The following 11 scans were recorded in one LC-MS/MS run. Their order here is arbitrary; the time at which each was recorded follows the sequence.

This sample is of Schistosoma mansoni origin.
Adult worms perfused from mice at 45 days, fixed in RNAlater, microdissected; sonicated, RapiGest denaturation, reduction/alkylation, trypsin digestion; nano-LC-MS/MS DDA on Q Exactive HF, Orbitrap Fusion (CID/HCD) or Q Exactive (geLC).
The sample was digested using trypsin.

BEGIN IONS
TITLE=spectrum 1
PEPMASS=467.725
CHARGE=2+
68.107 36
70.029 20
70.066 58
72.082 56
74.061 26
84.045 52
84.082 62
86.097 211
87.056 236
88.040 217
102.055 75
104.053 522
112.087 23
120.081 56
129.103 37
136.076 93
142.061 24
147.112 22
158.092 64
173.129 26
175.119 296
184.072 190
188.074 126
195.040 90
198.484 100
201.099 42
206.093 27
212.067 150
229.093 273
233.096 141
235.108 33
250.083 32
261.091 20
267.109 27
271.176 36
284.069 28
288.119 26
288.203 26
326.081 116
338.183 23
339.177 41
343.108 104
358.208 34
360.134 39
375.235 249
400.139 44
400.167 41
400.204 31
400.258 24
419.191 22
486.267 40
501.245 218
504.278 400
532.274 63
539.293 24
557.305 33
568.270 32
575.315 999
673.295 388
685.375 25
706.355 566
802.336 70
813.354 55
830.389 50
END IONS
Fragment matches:
- y1, 175.119
- y2, 288.203
- y3, 375.235
- y4, 504.278
- y5, 575.315
- y6, 706.355
- b2, 229.093
- b3, 360.134
- y1-NH3, 158.092
- y2-NH3, 271.176
- y3-NH3, 358.208
- y4-H2O, 486.267
- y5-H2O, 557.305
- b2-NH3, 212.067
- b3-NH3, 343.108
- a1, 87.056
- a2, 201.099
- int. AES, 288.119
- imm(E-H2O), 84.045
- imm(L/I), 86.097
- imm(E), 102.055
- imm(M), 104.053
- imm(R-NH3), 112.087
Rank 1: NNMAESLR (99%)
RT (min): 26.5

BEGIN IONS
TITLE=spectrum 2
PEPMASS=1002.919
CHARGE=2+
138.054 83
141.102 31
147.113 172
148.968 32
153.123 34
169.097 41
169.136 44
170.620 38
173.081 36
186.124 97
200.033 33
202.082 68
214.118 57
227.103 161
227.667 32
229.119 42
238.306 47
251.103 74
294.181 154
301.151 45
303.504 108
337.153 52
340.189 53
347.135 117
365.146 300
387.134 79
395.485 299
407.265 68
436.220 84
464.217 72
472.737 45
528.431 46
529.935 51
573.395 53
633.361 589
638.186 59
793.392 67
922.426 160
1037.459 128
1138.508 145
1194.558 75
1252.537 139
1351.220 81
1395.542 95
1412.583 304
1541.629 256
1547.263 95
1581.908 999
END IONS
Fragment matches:
- y1, 147.113
- y2, 294.181
- y3, 407.265
- y5, 633.361
- y6, 793.392
- y7, 922.426
- y8, 1037.459
- y9, 1138.508
- y11, 1412.583
- y12, 1541.629
- b2, 251.103
- b3, 365.146
- b4, 464.217
- b3-H2O, 347.135
- a3, 337.153
- a4, 436.220
- int. NV-CO, 186.124
- int. SN, 202.082
- int. NV, 214.118
- int. PE, 227.103
- int. VE, 229.119
- int. SNV, 301.151
- int. PEL, 340.189
- int. EC[+57.0215]P, 387.134
Rank 1: YSNVEC[+57.0215]NTDEC[+57.0215]PELFK (99%)
RT (min): 46.2

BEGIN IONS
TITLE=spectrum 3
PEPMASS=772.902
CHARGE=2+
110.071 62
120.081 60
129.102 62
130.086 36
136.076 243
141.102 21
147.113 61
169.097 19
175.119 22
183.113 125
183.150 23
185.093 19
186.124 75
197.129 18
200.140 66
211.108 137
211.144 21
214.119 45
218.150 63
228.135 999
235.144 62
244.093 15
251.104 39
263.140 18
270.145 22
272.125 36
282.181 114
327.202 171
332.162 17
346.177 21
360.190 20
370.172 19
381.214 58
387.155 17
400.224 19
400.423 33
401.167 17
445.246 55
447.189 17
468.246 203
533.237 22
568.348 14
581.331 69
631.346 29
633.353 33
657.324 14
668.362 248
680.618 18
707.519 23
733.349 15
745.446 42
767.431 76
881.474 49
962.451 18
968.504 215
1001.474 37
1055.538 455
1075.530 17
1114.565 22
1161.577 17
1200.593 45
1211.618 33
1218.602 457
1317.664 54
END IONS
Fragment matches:
- y1, 147.113
- y2, 218.150
- y3, 381.214
- y4, 468.246
- y5, 581.331
- y6, 668.362
- y7, 767.431
- y8, 881.474
- y9, 968.504
- y10, 1055.538
- y11, 1218.602
- y12, 1317.664
- b2, 228.135
- b3, 327.202
- y1-H2O, 129.102
- y1-NH3, 130.086
- y11-H2O, 1200.593
- b2-NH3, 211.108
- a2, 200.140
- int. NV-CO, 186.124
- int. NV, 214.119
- int. VY-CO, 235.144
- int. YS, 251.104
- int. VY, 263.140
- imm(Y), 136.076
Rank 1: LNVYSSNVSLSYAK (99%)
RT (min): 47.0

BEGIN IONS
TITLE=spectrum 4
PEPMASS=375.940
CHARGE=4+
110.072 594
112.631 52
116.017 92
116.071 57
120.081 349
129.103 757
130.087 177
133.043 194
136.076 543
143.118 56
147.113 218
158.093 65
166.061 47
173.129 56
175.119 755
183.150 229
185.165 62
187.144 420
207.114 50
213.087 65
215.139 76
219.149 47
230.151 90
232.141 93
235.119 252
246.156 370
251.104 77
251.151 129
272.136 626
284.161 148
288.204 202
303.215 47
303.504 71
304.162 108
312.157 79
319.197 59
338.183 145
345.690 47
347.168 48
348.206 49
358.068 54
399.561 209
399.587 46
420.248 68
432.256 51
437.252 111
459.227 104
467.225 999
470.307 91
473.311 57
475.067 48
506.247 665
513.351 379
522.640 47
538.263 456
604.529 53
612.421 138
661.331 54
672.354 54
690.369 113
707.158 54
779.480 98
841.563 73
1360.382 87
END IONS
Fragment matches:
- y1, 175.119
- y2, 304.162
- y3, 467.225
- y4, 538.263
- b2, 272.136
- b4, 506.247
- b5³⁺, 207.114
- b6, 690.369
- b6²⁺, 345.690
- y1-NH3, 158.093
- b6-H2O, 672.354
- int. DP, 213.087
- int. PH, 235.119
- int. HL, 251.151
- int. PHL, 348.206
- imm(H), 110.072
- imm(C(cam)), 133.043
- imm(Y), 136.076
Rank 1: RDPHLAC[+57.0215]IAYER (99%)
RT (min): 32.8

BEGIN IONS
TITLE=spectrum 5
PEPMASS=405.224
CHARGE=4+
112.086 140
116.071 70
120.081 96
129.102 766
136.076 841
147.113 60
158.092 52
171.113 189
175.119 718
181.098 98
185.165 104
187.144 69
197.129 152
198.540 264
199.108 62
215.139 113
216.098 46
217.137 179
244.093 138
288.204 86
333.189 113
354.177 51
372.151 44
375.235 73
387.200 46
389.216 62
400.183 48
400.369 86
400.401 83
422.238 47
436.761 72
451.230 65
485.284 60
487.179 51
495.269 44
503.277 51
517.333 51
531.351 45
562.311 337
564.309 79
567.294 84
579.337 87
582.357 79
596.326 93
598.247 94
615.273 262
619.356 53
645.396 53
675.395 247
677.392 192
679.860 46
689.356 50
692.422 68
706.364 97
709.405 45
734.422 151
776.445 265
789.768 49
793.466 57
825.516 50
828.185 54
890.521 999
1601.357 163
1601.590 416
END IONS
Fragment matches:
- y1, 175.119
- y4, 579.337
- y5, 692.422
- y6, 793.466
- y7, 890.521
- y8²⁺, 503.277
- y1-NH3, 158.092
- y4-NH3, 562.311
- y5-NH3, 675.395
- y6-NH3, 776.445
- y7-H2O²⁺, 436.761
- int. NEQ, 372.151
- int. NEQD, 487.179
- imm(R-NH3), 112.086
- imm(F), 120.081
Rank 1: IKNEQDPTLTFRR (99%)
RT (min): 30.4

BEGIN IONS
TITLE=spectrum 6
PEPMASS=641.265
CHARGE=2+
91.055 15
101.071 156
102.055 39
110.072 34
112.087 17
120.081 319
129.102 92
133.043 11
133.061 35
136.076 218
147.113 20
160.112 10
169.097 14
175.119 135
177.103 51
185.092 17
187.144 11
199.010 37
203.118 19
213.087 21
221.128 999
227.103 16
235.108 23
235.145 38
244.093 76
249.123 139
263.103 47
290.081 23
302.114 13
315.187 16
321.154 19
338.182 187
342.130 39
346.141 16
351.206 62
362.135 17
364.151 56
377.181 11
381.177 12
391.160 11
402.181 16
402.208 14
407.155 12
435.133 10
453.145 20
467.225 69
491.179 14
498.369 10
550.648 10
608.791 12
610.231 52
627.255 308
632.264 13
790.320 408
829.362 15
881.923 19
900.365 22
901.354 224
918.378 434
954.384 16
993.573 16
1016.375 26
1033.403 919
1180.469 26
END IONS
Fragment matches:
- y1, 175.119
- y2, 338.182
- y3, 467.225
- y4, 627.255
- y5, 790.320
- y6, 918.378
- y7, 1033.403
- y8, 1180.469
- b2, 249.123
- b3, 364.151
- y2-NH3, 321.154
- y4-NH3, 610.231
- y6-H2O, 900.365
- y6-NH3, 901.354
- y7-NH3, 1016.375
- b3-H2O, 346.141
- a2, 221.128
- precursor-H2O²⁺, 632.264
- int. FD-CO, 235.108
- int. DQ, 244.093
- int. FD, 263.103
- int. C[+57.0215]E, 290.081
- int. FDQ, 391.160
- int. DQY, 407.155
- int. YC[+57.0215]E-H2O, 435.133
- int. YC[+57.0215]E, 453.145
- imm(Q), 101.071
- imm(E), 102.055
- imm(R-NH3), 112.087
- imm(F), 120.081
- imm(C(cam)), 133.043
- imm(Y), 136.076
Rank 1: TFDQYC[+57.0215]EYR (99%)
RT (min): 37.4

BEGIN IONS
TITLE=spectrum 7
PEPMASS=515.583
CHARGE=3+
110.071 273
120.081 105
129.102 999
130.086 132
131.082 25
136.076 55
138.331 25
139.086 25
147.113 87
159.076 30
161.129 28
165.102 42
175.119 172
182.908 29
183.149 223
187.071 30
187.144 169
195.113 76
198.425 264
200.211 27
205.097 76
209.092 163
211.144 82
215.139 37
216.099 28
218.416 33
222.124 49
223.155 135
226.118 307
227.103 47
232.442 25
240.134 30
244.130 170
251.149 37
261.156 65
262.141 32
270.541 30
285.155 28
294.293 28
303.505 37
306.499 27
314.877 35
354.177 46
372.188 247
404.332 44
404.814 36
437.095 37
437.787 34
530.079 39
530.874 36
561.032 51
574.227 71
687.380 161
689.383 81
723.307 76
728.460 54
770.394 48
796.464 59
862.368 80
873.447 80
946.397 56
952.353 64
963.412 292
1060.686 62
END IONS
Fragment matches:
- y1, 147.113
- y2, 261.156
- y2²⁺, 131.082
- y7, 862.368
- y8, 963.412
- b2, 244.130
- b3, 372.188
- y1-H2O, 129.102
- y1-NH3, 130.086
- y8-NH3, 946.397
- b2-H2O, 226.118
- b2-NH3, 227.103
- b3-H2O, 354.177
- imm(H), 110.071
- imm(Y), 136.076
Rank 1: DKQPLTGYHDENK (99%)
RT (min): 20.2

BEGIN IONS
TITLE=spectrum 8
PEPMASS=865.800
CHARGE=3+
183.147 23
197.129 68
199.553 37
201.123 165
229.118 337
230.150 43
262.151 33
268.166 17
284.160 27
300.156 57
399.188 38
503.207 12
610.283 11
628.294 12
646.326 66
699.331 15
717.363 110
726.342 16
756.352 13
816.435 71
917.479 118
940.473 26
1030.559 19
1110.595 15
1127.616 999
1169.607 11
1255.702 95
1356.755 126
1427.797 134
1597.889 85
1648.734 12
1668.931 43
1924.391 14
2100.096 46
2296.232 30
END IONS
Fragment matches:
- y5, 646.326
- y6, 717.363
- y7, 816.435
- y8, 917.479
- y9, 1030.559
- y10, 1127.616
- y11, 1255.702
- y12, 1356.755
- y13, 1427.797
- y15, 1597.889
- y16, 1668.931
- y20, 2100.096
- y22, 2296.232
- b2, 229.118
- b3, 300.156
- y10-NH3, 1110.595
- a2, 201.123
- int. PV, 197.129
- int. TK, 230.150
- int. APV, 268.166
- int. PVS, 284.160
- int. PVSD, 399.188
- int. PVSDTQ, 628.294
Rank 1: VEAPVSDTQAGLATKPLTVASQQQR (99%)
RT (min): 43.5

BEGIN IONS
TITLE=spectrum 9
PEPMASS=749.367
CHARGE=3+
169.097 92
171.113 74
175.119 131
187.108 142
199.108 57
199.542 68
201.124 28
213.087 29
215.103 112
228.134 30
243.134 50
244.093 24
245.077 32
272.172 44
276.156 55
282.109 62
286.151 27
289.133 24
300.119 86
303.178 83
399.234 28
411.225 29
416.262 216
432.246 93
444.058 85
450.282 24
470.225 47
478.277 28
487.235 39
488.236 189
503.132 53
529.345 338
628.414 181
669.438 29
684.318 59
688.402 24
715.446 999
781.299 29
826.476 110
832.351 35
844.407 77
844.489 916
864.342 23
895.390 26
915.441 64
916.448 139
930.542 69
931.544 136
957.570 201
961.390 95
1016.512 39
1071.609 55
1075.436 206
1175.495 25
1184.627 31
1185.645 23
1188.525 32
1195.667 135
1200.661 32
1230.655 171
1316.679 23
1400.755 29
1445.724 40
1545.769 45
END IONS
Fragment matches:
- y1, 175.119
- y2, 303.178
- y3, 416.262
- y4, 529.345
- y5, 628.414
- y6, 715.446
- y7, 844.489
- y8, 957.570
- y9, 1071.609
- y10, 1200.661
- y13, 1545.769
- y17²⁺, 1016.512
- b2, 215.103
- b10, 1175.495
- y2-NH3, 286.151
- y3-NH3, 399.234
- y7-H2O, 826.476
- a2, 187.108
- int. PT-CO, 171.113
- int. PT, 199.108
- int. DP, 213.087
- int. LE, 243.134
- int. EN, 244.093
- int. ED, 245.077
- int. C[+57.0215]K, 289.133
- int. PTC[+57.0215]K, 487.235
Rank 1: VDPTC[+57.0215]KTEDENLESVLLQR (90%)
Further peaks fit a co-eluting peptide: LNLHPLLEPSDVAVEQPDEK [z=3] - b2 228.134, y2 276.156, b4 478.277, y4 488.236, y7 844.407, y8 915.441, b8 930.542
RT (min): 54.1

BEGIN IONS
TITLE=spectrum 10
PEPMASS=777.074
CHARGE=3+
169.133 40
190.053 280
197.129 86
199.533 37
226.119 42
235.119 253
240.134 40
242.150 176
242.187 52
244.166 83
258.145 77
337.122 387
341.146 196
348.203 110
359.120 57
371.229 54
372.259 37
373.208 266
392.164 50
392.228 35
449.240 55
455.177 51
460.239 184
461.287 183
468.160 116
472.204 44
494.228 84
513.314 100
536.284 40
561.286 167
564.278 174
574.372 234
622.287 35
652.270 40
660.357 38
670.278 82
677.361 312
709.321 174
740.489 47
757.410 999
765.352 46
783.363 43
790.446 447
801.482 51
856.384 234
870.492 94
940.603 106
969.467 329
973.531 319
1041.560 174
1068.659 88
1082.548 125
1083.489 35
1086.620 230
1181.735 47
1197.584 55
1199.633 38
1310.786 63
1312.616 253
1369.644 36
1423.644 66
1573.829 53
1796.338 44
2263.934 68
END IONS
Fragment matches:
- y3, 373.208
- y4, 460.239
- y5, 561.286
- y6, 660.357
- y7, 757.410
- y8, 870.492
- y10, 1041.560
- y12, 1199.633
- b5, 564.278
- b6, 677.361
- b7, 790.446
- y2-H2O, 258.145
- a5, 536.284
- int. PGA, 226.119
- int. PGAD, 341.146
- int. PHL, 348.203
- int. PHLL, 461.287
- int. PHLLI, 574.372
Rank 1: TDPHLLIPGADGTGNLPVTSPEK (99%)
RT (min): 54.0

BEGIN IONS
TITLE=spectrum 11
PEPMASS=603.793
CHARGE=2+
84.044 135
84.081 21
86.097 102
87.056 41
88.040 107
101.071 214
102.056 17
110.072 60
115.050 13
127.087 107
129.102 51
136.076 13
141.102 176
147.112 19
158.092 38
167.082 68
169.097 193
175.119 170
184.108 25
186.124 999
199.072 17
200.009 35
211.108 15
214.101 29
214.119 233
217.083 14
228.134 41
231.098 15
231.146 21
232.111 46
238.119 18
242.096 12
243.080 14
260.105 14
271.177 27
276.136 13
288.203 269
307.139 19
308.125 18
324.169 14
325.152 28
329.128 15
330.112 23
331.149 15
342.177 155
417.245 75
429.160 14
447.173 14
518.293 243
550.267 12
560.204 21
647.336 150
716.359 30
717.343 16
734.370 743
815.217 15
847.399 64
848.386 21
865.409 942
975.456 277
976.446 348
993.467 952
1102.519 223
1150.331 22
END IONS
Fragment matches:
- y1, 175.119
- y2, 288.203
- y3, 417.245
- y4, 518.293
- y5, 647.336
- y5²⁺, 324.169
- y6, 734.370
- y7, 865.409
- y8, 993.467
- b2, 214.119
- b3, 342.177
- y1-NH3, 158.092
- y2-NH3, 271.177
- y6-H2O, 716.359
- y6-NH3, 717.343
- y7-H2O, 847.399
- y7-NH3, 848.386
- y8-H2O, 975.456
- y8-NH3, 976.446
- b3-NH3, 325.152
- a1, 87.056
- a2, 186.124
- int. SE-H2O, 199.072
- int. SE, 217.083
- int. VQ, 228.134
- int. ET, 231.098
- int. QM-CO, 232.111
- int. QM, 260.105
- int. SETE, 447.173
- imm(E-H2O), 84.044
- imm(L/I), 86.097
- imm(Q), 101.071
- imm(E), 102.056
Rank 1: NVQMSETEIR (99%)
RT (min): 31.6